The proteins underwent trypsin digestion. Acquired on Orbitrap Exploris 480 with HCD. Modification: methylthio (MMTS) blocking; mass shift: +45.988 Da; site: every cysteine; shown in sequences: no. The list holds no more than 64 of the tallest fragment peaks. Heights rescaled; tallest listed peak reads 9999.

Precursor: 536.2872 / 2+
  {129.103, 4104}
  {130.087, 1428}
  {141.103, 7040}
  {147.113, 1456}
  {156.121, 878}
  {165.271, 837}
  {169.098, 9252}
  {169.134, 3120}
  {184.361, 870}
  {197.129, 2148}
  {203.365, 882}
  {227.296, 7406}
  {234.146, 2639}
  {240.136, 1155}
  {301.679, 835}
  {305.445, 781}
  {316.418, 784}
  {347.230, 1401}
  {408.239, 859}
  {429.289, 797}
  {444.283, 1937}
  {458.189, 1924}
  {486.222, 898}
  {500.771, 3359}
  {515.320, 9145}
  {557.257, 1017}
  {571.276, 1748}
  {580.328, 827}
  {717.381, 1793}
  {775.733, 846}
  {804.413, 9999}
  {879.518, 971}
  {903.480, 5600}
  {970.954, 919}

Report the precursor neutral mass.
1070.560 Da; that is (m/z − 1.00728) times 2.

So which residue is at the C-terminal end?
K = lysine.

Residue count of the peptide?
The peptide has 11 residues.

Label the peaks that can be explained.
- 147.113: y1
- 234.146: y2
- 347.230: y3
- 515.320: y5
- 717.381: y7
- 804.413: y8
- 903.480: y9
- 500.771: y10 2+
- 169.098: b2
- 557.257: b6
- 129.103: y1-H2O
- 130.087: y1-NH3
- 141.103: a2
- 169.134: PV-CO internal
- 197.129: PV internal
- 486.222: PVSSD internal

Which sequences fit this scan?
APVSSDPAISK
Confidence in the match: firm, 99%
Alternatives: -

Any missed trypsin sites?
There are none.

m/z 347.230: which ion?
Identity of m/z 347.230: y3 - the last 3 residues (ISK), charge 1+.

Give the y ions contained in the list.
y1, y2, y3, y5, y7, y8, y9 and y10.